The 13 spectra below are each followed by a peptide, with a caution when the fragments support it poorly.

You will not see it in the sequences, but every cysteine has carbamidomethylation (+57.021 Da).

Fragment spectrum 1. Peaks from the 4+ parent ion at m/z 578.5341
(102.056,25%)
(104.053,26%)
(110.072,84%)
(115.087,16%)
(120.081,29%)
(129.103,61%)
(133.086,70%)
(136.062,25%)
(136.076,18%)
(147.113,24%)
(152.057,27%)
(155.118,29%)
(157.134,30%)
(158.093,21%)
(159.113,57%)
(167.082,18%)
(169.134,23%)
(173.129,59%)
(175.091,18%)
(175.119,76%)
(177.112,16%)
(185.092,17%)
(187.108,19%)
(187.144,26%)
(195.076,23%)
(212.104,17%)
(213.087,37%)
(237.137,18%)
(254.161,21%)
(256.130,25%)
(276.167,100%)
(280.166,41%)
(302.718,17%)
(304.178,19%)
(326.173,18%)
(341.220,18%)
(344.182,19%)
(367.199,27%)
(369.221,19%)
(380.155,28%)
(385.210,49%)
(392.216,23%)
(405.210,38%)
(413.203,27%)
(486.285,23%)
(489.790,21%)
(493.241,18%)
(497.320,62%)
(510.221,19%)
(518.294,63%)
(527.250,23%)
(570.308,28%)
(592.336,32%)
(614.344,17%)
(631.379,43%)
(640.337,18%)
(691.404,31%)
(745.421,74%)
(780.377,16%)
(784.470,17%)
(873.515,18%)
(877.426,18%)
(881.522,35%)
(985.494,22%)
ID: (ac)-STIMASS(ph)PTHTPPPSTVPRPK
Probability correct: 0.35
Runners-up: (ac)-STIMASSPTHT(ph)PPPSTVPRPK - 0.30; (ac)-STIMAS(ph)SPTHTPPPSTVPRPK - 0.10; (ac)-STIMASSPT(ph)HTPPPSTVPRPK - 0.05
The peaks do not settle the modification site.
Neutral mass: 2310.107 Da
Peaks accounted for (top candidate): 147.11 y1, 497.32 y4, 784.47 y7, 881.52 y8, 489.79 y9 2+, 344.18 b3, 129.10 y1-H2O, 213.09 b2-H2O, 326.17 b3-H2O, 985.49 b19-H3PO4 2+, 102.06 a1, 104.05 Imm-M, 110.07 Imm-H

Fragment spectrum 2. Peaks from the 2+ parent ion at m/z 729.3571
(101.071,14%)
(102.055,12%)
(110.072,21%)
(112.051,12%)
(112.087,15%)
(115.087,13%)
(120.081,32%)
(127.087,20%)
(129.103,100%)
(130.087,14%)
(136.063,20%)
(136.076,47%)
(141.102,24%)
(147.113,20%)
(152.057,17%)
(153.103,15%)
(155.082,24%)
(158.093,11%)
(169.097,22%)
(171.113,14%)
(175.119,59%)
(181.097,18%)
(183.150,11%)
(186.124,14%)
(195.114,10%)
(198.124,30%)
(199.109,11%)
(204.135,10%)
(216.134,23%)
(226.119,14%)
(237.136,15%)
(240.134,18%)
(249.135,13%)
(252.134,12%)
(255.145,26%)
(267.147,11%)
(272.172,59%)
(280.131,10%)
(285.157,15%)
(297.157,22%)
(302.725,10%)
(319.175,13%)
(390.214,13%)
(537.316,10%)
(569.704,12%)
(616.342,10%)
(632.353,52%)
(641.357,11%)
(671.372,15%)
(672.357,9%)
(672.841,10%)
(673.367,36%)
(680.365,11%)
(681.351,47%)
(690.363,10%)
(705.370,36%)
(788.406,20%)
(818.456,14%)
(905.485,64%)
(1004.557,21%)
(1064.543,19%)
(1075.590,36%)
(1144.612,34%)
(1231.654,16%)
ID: KSS(ph)AVSISFQAPR
Probability correct: 0.90
Error: -5.4 ppm; Intensity explained: 39%; Bond coverage: 8 of 12; Neutral mass: 1456.700 Da
Peaks accounted for: 175.12 y1, 272.17 y2, 705.37 y6, 818.46 y7, 905.49 y8, 1004.56 y9, 1075.59 y10, 216.13 b2, 158.09 y1-NH3, 255.15 y2-NH3, 1144.61 y11-H3PO4, 1231.65 y12-H3PO4, 198.12 b2-H2O, 199.11 b2-NH3, 285.16 b3-H3PO4, 297.16 int. QAP, 101.07 Imm-Q, 112.09 Imm-R-NH3, 120.08 Imm-F

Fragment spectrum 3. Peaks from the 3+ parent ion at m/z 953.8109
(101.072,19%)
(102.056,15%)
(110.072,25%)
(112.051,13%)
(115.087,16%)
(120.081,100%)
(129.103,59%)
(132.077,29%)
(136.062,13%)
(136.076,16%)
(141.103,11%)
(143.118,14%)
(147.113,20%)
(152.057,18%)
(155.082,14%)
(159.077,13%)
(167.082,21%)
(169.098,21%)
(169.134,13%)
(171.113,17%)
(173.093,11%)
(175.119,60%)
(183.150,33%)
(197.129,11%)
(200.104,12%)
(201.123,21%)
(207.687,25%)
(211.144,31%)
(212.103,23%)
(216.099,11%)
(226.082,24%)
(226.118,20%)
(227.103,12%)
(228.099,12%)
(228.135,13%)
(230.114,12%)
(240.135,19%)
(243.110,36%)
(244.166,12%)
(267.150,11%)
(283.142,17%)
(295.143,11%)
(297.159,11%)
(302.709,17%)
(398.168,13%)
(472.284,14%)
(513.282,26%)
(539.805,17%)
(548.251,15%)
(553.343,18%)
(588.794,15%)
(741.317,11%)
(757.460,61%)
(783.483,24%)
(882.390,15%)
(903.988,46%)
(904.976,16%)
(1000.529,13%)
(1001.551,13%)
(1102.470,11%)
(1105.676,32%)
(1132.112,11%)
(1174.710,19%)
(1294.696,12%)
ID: NQSGISSSATEGPVGSKS(ph)PPKPLTPSIR
Probability correct: 0.55
Neutral mass: 2858.411 Da
Peaks accounted for: 175.12 y1, 472.28 y4, 783.48 y7, 1105.68 y10, 553.34 y10 2+, 243.11 b2, 228.14 y4-NH3 2+, 1174.71 y11-H3PO4, 226.08 b2-NH3, 1102.47 b12-NH3, 101.07 Imm-Q, 102.06 Imm-E

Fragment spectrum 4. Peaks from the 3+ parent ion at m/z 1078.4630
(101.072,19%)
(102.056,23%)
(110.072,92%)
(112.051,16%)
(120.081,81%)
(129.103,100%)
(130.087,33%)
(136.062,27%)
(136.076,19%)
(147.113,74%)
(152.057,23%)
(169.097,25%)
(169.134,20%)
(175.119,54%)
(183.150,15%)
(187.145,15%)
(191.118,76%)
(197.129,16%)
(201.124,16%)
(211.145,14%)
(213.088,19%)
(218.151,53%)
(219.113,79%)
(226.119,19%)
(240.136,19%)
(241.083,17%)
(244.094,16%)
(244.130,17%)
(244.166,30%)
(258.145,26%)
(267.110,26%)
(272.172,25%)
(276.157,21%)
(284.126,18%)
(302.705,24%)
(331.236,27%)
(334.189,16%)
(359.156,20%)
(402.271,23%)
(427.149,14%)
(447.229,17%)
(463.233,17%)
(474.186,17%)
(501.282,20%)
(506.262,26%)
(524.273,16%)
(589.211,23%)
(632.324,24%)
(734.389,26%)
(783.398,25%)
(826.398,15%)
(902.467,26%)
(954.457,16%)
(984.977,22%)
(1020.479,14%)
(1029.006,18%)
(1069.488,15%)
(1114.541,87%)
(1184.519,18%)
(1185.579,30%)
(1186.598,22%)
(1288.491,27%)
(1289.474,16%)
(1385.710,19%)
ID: KDDDDS(ph)ESADEVPVHESLAPDAAQNEIEK
Probability correct: 0.50
Runners-up: KDDDDSES(ph)ADEVPVHESLAPDAAQNEIEK - 0.35; KDDDDSESADEVPVHES(ph)LAPDAAQNEIEK - 0.05
The peaks do not settle the modification site.
Neutral mass: 3232.367 Da
Peaks accounted for (top candidate): 147.11 y1, 276.16 y2, 632.32 y5, 902.47 y8, 1114.54 y10, 1185.58 y11, 1385.71 y13, 826.40 y15 2+, 244.13 b2, 359.16 b3, 474.19 b4, 589.21 b5, 129.10 y1-H2O, 130.09 y1-NH3, 258.15 y2-H2O, 226.12 b2-H2O, 1288.49 b12-H3PO4, 284.13 int. APD, 334.19 int. PVH, 463.23 int. PVHE, 101.07 Imm-Q, 102.06 Imm-E, 110.07 Imm-H

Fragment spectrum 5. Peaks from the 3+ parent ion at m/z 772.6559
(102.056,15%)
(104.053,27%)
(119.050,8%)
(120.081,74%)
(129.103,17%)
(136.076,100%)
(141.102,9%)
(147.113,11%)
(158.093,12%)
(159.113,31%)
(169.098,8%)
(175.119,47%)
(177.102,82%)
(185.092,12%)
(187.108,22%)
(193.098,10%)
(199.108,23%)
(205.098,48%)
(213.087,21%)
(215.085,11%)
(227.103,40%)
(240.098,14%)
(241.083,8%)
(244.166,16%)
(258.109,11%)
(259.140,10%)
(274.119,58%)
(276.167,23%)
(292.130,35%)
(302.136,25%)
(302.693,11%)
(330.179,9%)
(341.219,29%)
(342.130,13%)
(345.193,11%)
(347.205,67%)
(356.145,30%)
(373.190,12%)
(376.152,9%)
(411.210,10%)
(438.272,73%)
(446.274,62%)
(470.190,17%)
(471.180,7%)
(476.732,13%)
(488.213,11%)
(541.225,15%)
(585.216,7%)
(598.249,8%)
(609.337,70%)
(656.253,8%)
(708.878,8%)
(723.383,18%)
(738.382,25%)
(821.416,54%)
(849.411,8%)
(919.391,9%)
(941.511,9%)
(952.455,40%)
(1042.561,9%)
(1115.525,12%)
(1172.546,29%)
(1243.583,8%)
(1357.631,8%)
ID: GFSVDPEENAGYMT(ph)EYVATR
Probability correct: 0.99
Error: +0.2 ppm; Intensity explained: 79%; Bond coverage: 9 of 19; Neutral mass: 2314.946 Da
Peaks accounted for: 175.12 y1, 276.17 y2, 347.21 y3, 446.27 y4, 609.34 y5, 738.38 y6, 919.39 y7, 205.10 b2, 292.13 b3, 158.09 y1-NH3, 259.14 y2-NH3, 330.18 y3-NH3, 821.42 y7-H3PO4, 411.21 y7-H3PO4 2+, 952.46 y8-H3PO4, 476.73 y8-H3PO4 2+, 1115.53 y9-H3PO4, 598.25 y9-H2O 2+, 1172.55 y10-H3PO4, 1243.58 y11-H3PO4, 1357.63 y12-H3PO4, 274.12 b3-H2O, 373.19 b4-H2O, 488.21 b5-H2O, 177.10 a2, 159.11 int. SV-CO, 169.10 int. SV-H2O, 185.09 int. DP-CO, 187.11 int. SV, 199.11 int. PE-CO, 213.09 int. DP, 227.10 int. PE, 302.14 int. SVD, 342.13 int. DPE, 356.15 int. PEE, 470.19 int. PEEN, 541.23 int. PEENA, 102.06 Imm-E, 104.05 Imm-M, 120.08 Imm-F, 136.08 Imm-Y

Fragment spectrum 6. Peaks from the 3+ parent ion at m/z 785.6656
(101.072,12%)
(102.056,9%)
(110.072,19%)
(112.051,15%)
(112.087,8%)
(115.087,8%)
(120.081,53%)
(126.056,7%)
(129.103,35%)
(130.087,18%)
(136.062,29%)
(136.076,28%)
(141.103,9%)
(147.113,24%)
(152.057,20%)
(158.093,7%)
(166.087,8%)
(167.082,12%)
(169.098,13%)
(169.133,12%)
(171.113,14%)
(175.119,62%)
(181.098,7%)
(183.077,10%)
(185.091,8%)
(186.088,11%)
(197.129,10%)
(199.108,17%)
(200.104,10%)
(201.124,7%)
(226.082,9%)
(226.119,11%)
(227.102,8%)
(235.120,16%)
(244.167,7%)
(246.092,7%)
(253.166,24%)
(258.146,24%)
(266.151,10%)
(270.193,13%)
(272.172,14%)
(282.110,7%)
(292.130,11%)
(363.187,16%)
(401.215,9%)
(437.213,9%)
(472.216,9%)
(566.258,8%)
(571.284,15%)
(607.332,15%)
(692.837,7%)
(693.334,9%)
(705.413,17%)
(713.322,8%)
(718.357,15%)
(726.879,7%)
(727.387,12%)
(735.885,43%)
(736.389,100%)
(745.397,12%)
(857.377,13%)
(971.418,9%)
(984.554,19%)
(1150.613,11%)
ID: SGLAGETYS(ph)PVNQNGSFEFDR
Probability correct: 0.60
Runners-up: SGLAGETY(ph)SPVNQNGSFEFDR - 0.20; SGLAGET(ph)YSPVNQNGSFEFDR - 0.10
The peaks do not settle the modification site.
Neutral mass: 2353.975 Da
Peaks accounted for (top candidate): 175.12 y1, 437.21 y3, 566.26 y4, 713.32 y5, 857.38 y7, 971.42 y8, 258.15 b3, 158.09 y1-NH3, 292.13 int. GSF, 101.07 Imm-Q, 102.06 Imm-E, 112.09 Imm-R-NH3, 120.08 Imm-F, 136.08 Imm-Y

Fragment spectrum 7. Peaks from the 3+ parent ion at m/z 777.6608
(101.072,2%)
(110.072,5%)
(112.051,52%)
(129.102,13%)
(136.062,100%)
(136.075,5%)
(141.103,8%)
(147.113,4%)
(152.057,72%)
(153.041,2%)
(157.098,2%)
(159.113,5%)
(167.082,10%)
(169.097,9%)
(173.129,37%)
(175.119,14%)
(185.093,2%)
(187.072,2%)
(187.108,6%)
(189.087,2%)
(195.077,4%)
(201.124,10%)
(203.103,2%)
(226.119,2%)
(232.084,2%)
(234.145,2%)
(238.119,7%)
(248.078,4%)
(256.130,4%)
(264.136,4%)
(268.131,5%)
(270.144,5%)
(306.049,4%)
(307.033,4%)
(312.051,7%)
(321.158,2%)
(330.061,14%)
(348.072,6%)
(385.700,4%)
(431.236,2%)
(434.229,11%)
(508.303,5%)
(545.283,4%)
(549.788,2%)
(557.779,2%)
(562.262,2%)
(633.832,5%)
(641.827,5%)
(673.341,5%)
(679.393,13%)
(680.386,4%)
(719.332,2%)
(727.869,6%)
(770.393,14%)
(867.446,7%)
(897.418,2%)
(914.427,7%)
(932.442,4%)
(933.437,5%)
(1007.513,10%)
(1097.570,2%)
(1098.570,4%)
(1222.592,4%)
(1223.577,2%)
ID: TVDSDSGYGEGSAAS(ph)PPGANAANR
Probability correct: 0.85
Error: +6.7 ppm; Intensity explained: 23%; Bond coverage: 7 of 23; Neutral mass: 2329.961 Da
Peaks accounted for: 175.12 y1, 431.24 y4, 545.28 y5, 673.34 y7, 770.39 y8, 385.70 y8 2+, 867.45 y9, 434.23 y9 2+, 201.12 b2, 1007.51 y11-H3PO4, 1222.59 y14-H3PO4, 173.13 a2, 226.12 int. PGA, 136.08 Imm-Y

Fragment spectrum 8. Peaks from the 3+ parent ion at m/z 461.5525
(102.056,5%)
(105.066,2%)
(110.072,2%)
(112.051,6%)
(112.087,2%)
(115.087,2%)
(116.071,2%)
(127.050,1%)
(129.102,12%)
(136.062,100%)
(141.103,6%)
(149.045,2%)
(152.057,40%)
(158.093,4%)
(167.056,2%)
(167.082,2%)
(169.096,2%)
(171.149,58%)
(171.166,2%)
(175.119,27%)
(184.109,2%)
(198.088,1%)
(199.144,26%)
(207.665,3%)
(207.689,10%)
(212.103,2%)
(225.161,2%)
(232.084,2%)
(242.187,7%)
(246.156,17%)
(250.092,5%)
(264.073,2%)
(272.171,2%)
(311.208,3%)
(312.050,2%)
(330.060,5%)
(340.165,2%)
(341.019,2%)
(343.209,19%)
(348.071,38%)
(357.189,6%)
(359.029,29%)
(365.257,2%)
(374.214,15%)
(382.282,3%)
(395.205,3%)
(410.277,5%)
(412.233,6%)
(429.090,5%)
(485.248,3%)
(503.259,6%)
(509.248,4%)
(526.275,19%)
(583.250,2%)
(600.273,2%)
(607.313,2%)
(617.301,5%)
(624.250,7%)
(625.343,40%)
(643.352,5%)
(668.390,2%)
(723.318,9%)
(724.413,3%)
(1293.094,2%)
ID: KLSVS(ph)GNNEQAR
Probability correct: 0.55
Runners-up: KLS(ph)VSGNNEQAR - 0.45
The peaks do not settle the modification site.
Neutral mass: 1381.636 Da
Peaks accounted for (top candidate): 175.12 y1, 246.16 y2, 374.21 y3, 503.26 y4, 617.30 y5, 242.19 b2, 158.09 y1-NH3, 357.19 y3-NH3, 485.25 y4-H2O, 600.27 y5-NH3, 225.16 b2-NH3, 311.21 b3-H2O, 410.28 b4-H2O, 102.06 Imm-E, 112.09 Imm-R-NH3

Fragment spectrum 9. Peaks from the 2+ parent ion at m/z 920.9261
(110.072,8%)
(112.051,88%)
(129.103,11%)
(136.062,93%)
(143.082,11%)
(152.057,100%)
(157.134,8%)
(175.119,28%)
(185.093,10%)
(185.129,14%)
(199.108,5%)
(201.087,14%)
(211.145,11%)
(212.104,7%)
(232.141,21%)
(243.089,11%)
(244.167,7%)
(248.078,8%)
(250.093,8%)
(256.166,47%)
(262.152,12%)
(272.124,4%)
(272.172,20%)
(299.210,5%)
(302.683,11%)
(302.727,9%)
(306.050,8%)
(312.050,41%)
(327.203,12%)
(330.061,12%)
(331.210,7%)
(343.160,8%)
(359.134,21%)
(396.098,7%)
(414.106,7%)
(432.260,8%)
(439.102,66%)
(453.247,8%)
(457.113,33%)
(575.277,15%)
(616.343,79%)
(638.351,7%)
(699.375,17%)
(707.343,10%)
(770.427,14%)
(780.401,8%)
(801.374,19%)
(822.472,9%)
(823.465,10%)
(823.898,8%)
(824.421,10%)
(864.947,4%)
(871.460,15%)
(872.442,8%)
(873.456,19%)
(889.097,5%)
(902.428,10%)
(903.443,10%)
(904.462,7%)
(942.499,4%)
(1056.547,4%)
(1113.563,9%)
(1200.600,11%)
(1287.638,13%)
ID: AALAESSGNATAT(ph)PSTVGR
Probability correct: 0.98
Error: +0.7 ppm; Intensity explained: 27%; Bond coverage: 9 of 18; Neutral mass: 1839.838 Da
Peaks accounted for: 175.12 y1, 232.14 y2, 331.21 y3, 432.26 y4, 616.34 y6, 143.08 b2, 256.17 b3, 327.20 b4, 801.37 b9, 699.38 y7-H3PO4, 871.46 y9-H3PO4, 942.50 y10-H3PO4, 1056.55 y11-H3PO4, 1113.56 y12-H3PO4, 1200.60 y13-H3PO4, 1287.64 y14-H3PO4, 299.21 a4

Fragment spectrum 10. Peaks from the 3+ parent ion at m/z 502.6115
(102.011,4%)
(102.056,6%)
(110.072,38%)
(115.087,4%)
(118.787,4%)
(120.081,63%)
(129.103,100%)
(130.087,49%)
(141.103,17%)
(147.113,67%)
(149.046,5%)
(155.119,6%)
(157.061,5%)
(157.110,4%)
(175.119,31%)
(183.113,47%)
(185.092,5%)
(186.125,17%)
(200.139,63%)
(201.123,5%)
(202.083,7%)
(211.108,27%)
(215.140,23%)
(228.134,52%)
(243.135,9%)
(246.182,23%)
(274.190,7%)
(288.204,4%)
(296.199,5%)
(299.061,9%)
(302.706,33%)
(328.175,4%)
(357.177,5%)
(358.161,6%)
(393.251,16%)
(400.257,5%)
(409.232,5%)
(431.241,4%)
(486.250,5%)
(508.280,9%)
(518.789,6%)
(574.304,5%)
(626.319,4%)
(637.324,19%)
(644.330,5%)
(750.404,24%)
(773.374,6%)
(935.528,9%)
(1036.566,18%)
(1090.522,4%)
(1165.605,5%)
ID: INLETGKIEDFVK
Probability correct: 0.99
Error: -0.7 ppm; Intensity explained: 70%; Bond coverage: 10 of 12; Neutral mass: 1504.813 Da
Peaks accounted for: 147.11 y1, 246.18 y2, 393.25 y3, 508.28 y4, 637.32 y5, 750.40 y6, 935.53 y8, 1036.57 y9, 518.79 y9 2+, 1165.61 y10, 228.13 b2, 129.10 y1-H2O, 130.09 y1-NH3, 431.24 y7-NH3 2+, 574.30 y10-H2O 2+, 211.11 b2-NH3, 200.14 a2, 186.13 int. GK, 215.14 int. LE-CO, 243.14 int. LE, 357.18 int. NLE, 358.16 int. IED, 400.26 int. TGKI, 102.06 Imm-E, 120.08 Imm-F

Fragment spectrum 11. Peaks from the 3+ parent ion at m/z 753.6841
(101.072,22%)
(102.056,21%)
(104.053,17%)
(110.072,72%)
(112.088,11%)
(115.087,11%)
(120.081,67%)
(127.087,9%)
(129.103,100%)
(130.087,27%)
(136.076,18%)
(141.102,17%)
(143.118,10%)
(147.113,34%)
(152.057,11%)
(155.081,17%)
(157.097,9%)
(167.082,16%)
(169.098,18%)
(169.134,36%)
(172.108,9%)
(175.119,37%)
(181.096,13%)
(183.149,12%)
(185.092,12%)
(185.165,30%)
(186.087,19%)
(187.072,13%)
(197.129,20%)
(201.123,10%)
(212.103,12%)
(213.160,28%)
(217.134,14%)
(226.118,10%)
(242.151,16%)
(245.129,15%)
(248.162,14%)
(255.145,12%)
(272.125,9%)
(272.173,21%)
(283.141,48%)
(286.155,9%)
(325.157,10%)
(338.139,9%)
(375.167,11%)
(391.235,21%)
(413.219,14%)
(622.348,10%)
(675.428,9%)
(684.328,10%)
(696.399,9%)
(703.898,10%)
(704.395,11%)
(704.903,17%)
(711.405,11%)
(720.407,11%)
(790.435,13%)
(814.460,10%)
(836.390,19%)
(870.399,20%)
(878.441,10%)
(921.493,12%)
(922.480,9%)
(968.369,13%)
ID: RIS(ph)ETDGEVDGVMDGVKPFK
Probability correct: 0.50
Runners-up: RISET(ph)DGEVDGVMDGVKPFK - 0.40
The peaks do not settle the modification site.
Neutral mass: 2258.030 Da
Peaks accounted for (top candidate): 147.11 y1, 391.24 y3, 675.43 y6, 790.44 y7, 921.49 y8, 968.37 b8, 129.10 y1-H2O, 130.09 y1-NH3, 127.09 b2-NH3 2+, 684.33 b6-H3PO4, 870.40 b8-H3PO4, 272.13 int. VDG, 102.06 Imm-E, 104.05 Imm-M, 112.09 Imm-R-NH3, 120.08 Imm-F

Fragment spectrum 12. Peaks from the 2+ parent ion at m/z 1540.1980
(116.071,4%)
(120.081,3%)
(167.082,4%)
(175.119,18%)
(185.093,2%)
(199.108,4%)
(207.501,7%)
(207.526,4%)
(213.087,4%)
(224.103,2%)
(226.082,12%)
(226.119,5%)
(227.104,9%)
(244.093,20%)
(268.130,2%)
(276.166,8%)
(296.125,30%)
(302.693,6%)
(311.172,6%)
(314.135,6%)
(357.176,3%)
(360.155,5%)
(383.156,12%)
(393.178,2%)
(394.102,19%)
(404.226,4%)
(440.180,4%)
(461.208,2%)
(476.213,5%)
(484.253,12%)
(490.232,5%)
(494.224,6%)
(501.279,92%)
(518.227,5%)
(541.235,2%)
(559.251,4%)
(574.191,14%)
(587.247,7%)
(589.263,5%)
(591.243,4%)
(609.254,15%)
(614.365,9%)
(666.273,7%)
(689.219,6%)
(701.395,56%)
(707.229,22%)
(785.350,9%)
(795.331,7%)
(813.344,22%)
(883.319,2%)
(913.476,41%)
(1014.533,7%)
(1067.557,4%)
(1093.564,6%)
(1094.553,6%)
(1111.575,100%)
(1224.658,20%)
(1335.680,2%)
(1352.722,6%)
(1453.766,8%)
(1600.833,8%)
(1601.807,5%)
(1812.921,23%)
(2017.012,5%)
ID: ENIPES(ph)PTDGFPDFTQLPTPDSLPQTR
Probability correct: 0.85
Runners-up: ENIPESPT(ph)DGFPDFTQLPTPDSLPQTR - 0.10
The peaks do not settle the modification site.
Error: -1.5 ppm; Intensity explained: 76%; Bond coverage: 16 of 26; Neutral mass: 3078.381 Da
Peaks accounted for (top candidate): 175.12 y1, 276.17 y2, 404.23 y3, 501.28 y4, 614.37 y5, 701.40 y6, 913.48 y8, 1111.58 y10, 1224.66 y11, 1352.72 y12, 1453.77 y13, 1600.83 y14, 1812.92 y16, 2017.01 y18, 244.09 b2, 357.18 b3, 484.25 y4-NH3, 1093.56 y10-H2O, 1094.55 y10-NH3, 1335.68 y12-NH3, 226.08 b2-H2O, 185.09 int. PD-CO, 199.11 int. PT, 213.09 int. PD, 226.12 int. PQ, 227.10 int. PE, 296.13 int. PTD-H2O, 314.14 int. PTD, 360.16 int. FPD, 394.10 int. PES(ph), 518.23 int. PTDGF, 589.26 int. PDFTQ, 707.23 int. PES(ph)PTD, 120.08 Imm-F

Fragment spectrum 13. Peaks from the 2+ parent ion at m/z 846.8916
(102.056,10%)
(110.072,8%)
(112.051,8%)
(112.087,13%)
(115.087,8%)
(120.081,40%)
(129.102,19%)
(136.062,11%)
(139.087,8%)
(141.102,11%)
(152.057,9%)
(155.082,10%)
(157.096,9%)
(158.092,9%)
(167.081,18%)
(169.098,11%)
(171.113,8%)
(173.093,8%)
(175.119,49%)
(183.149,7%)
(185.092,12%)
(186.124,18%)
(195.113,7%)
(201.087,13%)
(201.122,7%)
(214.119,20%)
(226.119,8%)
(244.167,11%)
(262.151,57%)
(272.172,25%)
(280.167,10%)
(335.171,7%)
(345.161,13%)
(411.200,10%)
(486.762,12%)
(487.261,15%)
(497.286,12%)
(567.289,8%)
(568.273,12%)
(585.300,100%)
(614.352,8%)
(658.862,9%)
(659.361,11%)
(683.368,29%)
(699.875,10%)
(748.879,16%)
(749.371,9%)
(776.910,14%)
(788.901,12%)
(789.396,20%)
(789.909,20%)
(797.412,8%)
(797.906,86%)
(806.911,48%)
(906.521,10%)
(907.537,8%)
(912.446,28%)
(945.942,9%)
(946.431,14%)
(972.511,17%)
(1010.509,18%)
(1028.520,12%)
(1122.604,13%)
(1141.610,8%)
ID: NVMIRS(ph)PTEPPESR
Probability correct: 0.99
Error: -0.9 ppm; Intensity explained: 45%; Bond coverage: 7 of 13; Neutral mass: 1691.769 Da
Peaks accounted for: 175.12 y1, 262.15 y2, 585.30 y5, 912.45 y8, 214.12 b2, 345.16 b3, 614.35 b5, 158.09 y1-NH3, 567.29 y5-H2O, 568.27 y5-NH3, 683.37 b6-H3PO4, 1010.51 b9-H3PO4, 186.12 a2, 797.91 prec-H3PO4 2+, 195.11 int. PP, 102.06 Imm-E, 112.09 Imm-R-NH3

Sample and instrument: The analysed material came from Neurospora crassa. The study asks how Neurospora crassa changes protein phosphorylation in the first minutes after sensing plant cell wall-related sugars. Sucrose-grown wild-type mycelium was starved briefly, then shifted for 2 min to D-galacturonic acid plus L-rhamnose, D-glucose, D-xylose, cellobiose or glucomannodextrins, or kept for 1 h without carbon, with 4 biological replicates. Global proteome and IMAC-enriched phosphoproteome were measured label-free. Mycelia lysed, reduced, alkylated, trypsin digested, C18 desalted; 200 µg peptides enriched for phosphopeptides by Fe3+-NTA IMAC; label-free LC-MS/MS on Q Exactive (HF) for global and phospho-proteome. Digestion protease: trypsin.